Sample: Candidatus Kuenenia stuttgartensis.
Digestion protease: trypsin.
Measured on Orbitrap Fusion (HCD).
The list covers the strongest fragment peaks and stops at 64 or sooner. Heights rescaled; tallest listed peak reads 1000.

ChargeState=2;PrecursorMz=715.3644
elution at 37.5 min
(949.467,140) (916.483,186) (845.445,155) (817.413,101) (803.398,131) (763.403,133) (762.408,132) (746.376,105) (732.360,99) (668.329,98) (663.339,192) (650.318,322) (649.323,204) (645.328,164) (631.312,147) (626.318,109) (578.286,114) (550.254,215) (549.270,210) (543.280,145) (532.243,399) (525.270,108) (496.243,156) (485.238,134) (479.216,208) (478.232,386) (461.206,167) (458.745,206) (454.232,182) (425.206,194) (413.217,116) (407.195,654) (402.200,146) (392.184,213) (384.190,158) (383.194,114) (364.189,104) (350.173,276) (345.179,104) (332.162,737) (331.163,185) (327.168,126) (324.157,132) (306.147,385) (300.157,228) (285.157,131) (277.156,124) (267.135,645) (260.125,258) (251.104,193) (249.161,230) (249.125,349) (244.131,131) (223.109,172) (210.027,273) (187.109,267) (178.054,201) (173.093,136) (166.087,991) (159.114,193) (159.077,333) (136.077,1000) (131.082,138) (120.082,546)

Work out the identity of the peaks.
136.077: immonium Y; 166.087: y1; 332.162: b3-H2O; 407.195: y4-H2O; 267.135: y2; 120.082: immonium F; 478.232: y5-H2O; 306.147: y3-H2O; 249.125: y2-H2O; 159.077: int TG; 650.318: y7-H2O; 350.173: b3; 187.109: b2; 260.125: int TGT; 249.161: int YL-CO; 300.157: int LDA; 392.184: int YLD; 549.270: y6-H2O; 479.216: int SYLD; 649.323: b6; 425.206: y4; 159.114: a2; 251.104: int SY; 916.483: b9-H2O; 331.163: int ATGT; 223.109: int SY-CO; 496.243: y5; 845.445: b8-H2O; 631.312: b6-H2O; 949.467: y10-H2O; 131.082: int TG-CO; 173.093: int TA; 763.403: y8-H2O; 762.408: b7; 324.157: y3; 244.131: int TAA; 277.156: int YL; 578.286: b5; 345.179: int TAAT; 364.189: int SYL; 668.329: y7

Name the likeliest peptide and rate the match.
1) VSYLDALTAATGTF, 0.99

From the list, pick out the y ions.
y1, y2, y3, y4, y5 and y7.

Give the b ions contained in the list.
b2, b3, b5, b6 and b7.

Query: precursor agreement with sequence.
+0.4 ppm, based on a calculated m/z of 715.3641.

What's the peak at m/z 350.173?
The peak at m/z 350.173 is b3: the first 3 residues (VSY), charge 1+.